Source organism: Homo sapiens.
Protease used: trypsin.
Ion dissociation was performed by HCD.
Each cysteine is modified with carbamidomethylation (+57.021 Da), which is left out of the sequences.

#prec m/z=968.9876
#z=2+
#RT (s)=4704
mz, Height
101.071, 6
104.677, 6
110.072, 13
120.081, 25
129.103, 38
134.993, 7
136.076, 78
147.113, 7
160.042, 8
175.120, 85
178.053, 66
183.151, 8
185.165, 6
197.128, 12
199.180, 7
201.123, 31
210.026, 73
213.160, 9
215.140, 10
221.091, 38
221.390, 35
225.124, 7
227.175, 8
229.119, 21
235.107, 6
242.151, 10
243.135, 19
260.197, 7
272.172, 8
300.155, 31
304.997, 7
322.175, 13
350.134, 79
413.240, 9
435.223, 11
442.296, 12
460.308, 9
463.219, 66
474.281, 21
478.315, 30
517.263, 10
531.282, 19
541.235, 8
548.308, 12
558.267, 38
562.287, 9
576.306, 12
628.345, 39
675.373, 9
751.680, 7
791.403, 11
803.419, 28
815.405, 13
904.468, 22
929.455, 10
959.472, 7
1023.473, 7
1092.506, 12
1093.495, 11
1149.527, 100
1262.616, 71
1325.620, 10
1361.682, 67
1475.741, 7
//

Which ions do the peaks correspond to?
175.120 y1; 558.267 y5; 815.405 y8; 929.455 y9; 1092.506 y10; 1149.527 y11; 1262.616 y12; 1361.682 y13; 221.091 b2; 350.134 b3; 463.219 b4; 576.306 b5; 675.373 b6; 541.235 y5-17; 435.223 a4; 548.308 a5; 185.165 internal IV-28; 199.180 internal LI-28; 201.123 internal SL; 213.160 internal IV; 215.140 internal EL-28; 225.124 internal EL-18; 227.175 internal LI; 243.135 internal EL; 300.155 internal GEL; 413.240 internal GELI; 136.076 Imm-Y

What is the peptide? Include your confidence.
{"YGELIVLGYNGSLPNGDR": "near certain, 99%"}

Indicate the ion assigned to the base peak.
The signal at m/z 1149.527 corresponds to y11, namely the last 11 residues (GYNGSLPNGDR), charge 1+.

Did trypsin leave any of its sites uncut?
Missed sites: 0.

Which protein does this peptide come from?
E3 ubiquitin-protein ligase pellino homolog 1 (PELI1, Q96FA3), residues 17 to 34.

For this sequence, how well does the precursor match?
That is an error of -4.3 ppm, since the calculated m/z is 968.9918.